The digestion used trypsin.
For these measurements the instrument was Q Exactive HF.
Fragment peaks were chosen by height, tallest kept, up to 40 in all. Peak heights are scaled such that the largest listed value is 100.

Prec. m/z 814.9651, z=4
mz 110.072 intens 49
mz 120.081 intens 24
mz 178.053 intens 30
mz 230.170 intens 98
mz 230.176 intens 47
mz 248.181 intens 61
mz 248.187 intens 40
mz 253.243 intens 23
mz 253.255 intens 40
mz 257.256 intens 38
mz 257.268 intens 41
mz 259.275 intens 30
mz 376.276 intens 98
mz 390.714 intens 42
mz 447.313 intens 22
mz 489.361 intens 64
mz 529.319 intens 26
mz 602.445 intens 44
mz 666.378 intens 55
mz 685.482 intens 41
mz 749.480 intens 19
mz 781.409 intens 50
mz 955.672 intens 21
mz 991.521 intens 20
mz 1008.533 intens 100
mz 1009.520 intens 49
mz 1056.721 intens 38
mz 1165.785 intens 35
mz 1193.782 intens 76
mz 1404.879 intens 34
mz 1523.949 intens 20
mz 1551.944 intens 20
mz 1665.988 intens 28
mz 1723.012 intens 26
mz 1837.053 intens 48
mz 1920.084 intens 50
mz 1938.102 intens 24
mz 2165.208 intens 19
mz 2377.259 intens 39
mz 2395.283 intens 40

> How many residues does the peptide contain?
23 residues in total.

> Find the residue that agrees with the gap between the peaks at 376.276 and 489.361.
Difference 113.085, in line with leucine or isoleucine (L/I) (residue mass 113.084).

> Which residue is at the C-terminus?
K = lysine.

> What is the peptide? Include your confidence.
(tmt)-AAK(tmt)IITHPNFNGNTLDNDIM(ox)LIK(tmt), very strong

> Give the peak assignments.
110.072: imm(H)
120.081: imm(F)
230.170: whole tag
376.276: y1
489.361: y2
602.445: y3
685.482: y4-CH4SO
749.480: y4
955.672: b5
1056.721: b6
1165.785: a7
1193.782: b7
1404.879: b9
1523.949: a10
1551.944: b10
1665.988: b11
1723.012: b12
1837.053: b13
1920.084: b14-H2O
1938.102: b14
2377.259: b18-H2O
2395.283: b18